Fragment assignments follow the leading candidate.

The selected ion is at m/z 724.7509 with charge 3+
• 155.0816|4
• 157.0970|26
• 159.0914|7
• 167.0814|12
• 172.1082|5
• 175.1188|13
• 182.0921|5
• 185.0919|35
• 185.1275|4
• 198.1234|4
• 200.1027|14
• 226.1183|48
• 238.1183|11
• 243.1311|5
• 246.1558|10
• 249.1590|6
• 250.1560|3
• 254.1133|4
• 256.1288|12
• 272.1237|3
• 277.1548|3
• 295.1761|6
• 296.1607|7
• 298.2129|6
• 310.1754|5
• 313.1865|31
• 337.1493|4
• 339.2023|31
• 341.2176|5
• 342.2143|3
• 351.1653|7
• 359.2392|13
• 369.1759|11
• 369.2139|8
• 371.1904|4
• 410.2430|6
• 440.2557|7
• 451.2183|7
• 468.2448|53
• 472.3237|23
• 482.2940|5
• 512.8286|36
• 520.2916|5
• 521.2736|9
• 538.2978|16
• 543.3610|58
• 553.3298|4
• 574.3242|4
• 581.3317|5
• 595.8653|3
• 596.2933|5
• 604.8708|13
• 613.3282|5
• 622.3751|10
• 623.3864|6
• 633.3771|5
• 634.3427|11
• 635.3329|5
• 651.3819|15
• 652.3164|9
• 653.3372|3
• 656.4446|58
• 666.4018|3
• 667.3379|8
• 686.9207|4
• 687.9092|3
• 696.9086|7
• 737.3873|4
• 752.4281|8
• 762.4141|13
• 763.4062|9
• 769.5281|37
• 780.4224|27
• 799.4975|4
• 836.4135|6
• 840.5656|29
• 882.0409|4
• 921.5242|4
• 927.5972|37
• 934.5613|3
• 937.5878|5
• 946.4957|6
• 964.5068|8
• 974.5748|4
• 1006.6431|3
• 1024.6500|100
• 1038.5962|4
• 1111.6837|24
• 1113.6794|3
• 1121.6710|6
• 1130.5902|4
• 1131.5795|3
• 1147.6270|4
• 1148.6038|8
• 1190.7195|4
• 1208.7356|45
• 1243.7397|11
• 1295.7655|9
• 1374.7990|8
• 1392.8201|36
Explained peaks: 175.1188: y1+ +R | 246.1558: y2+ +A | 359.2392: y3+ +L | 472.3237: y4+ +L | 543.3610: y5+ +A | 656.4446: y6+ +L | 769.5281: y7+ +L | 840.5656: y8+ +A | 927.5972: y9+ +S | 1024.6500: y10+ +P | 512.8286: y10++ | 1111.6837: y11+ +S | 1208.7356: y12+ +P | 604.8708: y12++ | 1295.7655: y13+ +S | 1392.8201: y14+ +P | 696.9086: y14++ | 200.1027: b2+ +QA | 313.1865: b3+ +L | 410.2430: b4+ +P | 538.2978: b5+ +Q | 651.3819: b6+ +L | 780.4224: b7+ +E | 964.5068: b9+ +PS | 1148.6038: b11+ +PS | 342.2143: y3-NH3+ | 1006.6431: y10-H2O+ | 1190.7195: y12-H2O+ | 595.8653: y12-H2O++ | 1374.7990: y14-H2O+ | 687.9092: y14-H2O++ | 752.4281: y15-H2O++ | 921.5242: y18-H2O++ | 182.0921: b2-H2O+ | 295.1761: b3-H2O+ | 296.1607: b3-NH3+ | 520.2916: b5-H2O+ | 521.2736: b5-NH3+ | 633.3771: b6-H2O+ | 762.4141: b7-H2O+ | 946.4957: b9-H2O+ | 1130.5902: b11-H2O+ | 172.1082: a2+ | 623.3864: a6+ | 157.0970: PS-CO internal | 167.0814: PS-H2O internal | 185.0919: PS internal | 185.1275: AL internal | 198.1234: PQ-CO internal | 226.1183: PQ internal | 238.1183: PSA-H2O internal | 254.1133: SPS-H2O internal | 256.1288: PSA internal | 272.1237: SPS internal | 298.2129: ALL internal | 339.2023: LPQ internal | 369.1759: PSPS internal | 369.2139: PSAL internal | 371.1904: QLE internal | 468.2448: PQLE internal | 482.2940: PSALL internal | 553.3298: PSALLA internal
Sequence: QALPQLEPSPSPSALLALLAR, very strong, 99%
Modified residues: none | Monoisotopic mass: 2171.2314 Da | Backbone bonds with an ion: 19 of 20 | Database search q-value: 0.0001 | Protein: Calmodulin regulated spectrin-associated protein family, member 3 (Camsap3, A0A8I6AHT4) | Position in protein: 90-110 | Order taken from the database: Q1-A2

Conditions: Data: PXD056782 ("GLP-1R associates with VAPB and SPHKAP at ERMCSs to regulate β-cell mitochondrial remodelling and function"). The material is from Rattus norvegicus. Sample details: material: beta cell line (insulinoma cells); extract: anti-FLAG co-immunoprecipitate, on-bead tryptic digest. Peptides were produced with trypsin as the protease. Instrument: Q Exactive; fragmentation: HCD.